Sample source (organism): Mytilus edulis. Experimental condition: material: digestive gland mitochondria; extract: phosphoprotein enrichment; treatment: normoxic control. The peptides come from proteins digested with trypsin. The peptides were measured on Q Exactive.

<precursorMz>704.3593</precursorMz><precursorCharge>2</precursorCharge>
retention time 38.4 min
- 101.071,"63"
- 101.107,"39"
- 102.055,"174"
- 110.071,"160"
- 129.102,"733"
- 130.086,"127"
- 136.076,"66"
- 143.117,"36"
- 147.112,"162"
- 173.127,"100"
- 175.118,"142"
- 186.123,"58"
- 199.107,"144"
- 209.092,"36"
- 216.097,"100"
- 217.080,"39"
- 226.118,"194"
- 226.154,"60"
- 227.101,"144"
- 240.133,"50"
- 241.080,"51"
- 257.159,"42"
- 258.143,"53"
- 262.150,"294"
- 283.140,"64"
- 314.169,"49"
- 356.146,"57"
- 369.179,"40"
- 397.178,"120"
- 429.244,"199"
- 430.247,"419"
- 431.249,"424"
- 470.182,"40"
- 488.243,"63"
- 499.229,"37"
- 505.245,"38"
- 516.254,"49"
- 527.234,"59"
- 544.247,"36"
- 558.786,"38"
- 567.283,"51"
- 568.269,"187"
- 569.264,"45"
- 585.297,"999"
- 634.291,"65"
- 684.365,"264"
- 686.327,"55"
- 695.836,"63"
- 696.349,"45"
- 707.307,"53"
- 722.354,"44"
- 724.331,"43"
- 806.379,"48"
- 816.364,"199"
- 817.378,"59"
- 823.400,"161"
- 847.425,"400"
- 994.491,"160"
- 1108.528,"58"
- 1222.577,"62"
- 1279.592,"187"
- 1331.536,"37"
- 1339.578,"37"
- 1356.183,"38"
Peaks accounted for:
| m/z | ion |
|---|---|
| 175.118 | y1 |
| 262.150 | y2 |
| 488.243 | y4 |
| 585.297 | y5 |
| 684.365 | y6 |
| 847.425 | y7 |
| 994.491 | y8 |
| 1108.528 | y9 |
| 1222.577 | y10 |
| 1279.592 | y11 |
| 186.123 | b2 |
| 724.331 | b6 |
| 823.400 | b7 |
| 567.283 | y5-H2O |
| 568.269 | y5-NH3 |
| 283.140 | b3-NH3 |
| 397.178 | b4-NH3 |
| 544.247 | b5-NH3 |
| 707.307 | b6-NH3 |
| 806.379 | b7-NH3 |
| 101.107 | a1 |
| 695.836 | precursor-NH3^2+ |
| 199.107 | internal PE-CO |
| 209.092 | internal PE-H2O |
| 217.080 | internal ES |
| 227.101 | internal PE |
| 102.055 | imm E |
| 136.076 | imm Y |
Top candidate: KGNNFYVPPESR (good, 90%)
Modified residues: none | Theoretical neutral mass: 1406.6943 Da | Intensity explained: 51% | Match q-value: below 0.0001